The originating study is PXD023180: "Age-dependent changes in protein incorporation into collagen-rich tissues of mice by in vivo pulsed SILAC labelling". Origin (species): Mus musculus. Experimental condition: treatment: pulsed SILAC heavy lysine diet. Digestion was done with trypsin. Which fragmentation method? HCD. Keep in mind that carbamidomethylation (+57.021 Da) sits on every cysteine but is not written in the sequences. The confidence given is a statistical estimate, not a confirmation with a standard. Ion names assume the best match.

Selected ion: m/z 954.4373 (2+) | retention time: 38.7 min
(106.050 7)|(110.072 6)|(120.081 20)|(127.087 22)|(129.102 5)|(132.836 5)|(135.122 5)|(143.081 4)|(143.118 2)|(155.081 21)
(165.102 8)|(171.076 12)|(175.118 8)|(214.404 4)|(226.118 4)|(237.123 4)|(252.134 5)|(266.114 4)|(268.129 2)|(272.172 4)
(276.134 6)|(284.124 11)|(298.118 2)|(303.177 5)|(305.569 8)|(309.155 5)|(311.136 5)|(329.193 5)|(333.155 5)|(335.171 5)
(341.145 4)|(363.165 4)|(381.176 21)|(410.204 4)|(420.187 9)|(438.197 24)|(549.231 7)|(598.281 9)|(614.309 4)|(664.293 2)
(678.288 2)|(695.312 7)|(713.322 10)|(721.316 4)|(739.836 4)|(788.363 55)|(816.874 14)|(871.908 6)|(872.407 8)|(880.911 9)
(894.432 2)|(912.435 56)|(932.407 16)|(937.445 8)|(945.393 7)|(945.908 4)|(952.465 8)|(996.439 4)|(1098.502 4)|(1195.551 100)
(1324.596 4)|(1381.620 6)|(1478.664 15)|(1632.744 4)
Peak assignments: y1 175.118 | y2 272.172 | y3 329.193 | y6 614.309 | y10 912.435 | y12 1098.502 | y13 1195.551 | y13²⁺ 598.281 | y14 1324.596 | y15 1381.620 | y16 1478.664 | y16²⁺ 739.836 | y17²⁺ 788.363 | y18 1632.744 | y18²⁺ 816.874 | y19²⁺ 880.911 | b2 276.134 | b3 333.155 | b7 713.322 | b10 996.439 | y10-H2O 894.432 | y19-H2O²⁺ 871.908 | b7-H2O 695.312 | internal GP-CO 127.087 | internal GP 155.081 | internal GPP 252.134 | internal PGE-H2O 266.114 | internal PGE 284.124 | internal GPPG 309.155 | internal GEPG 341.145 | internal PPGE 381.176 | internal PGEPG 438.197 | immonium F 120.081 | y19-H2O²⁺ M+1 872.407
Possible peptides:
  FQGPPGEPGEPGGSGPMGPR (confidence 99%)
Calculated monoisotopic mass: 1906.8632 Da | Mass error: -1.6 ppm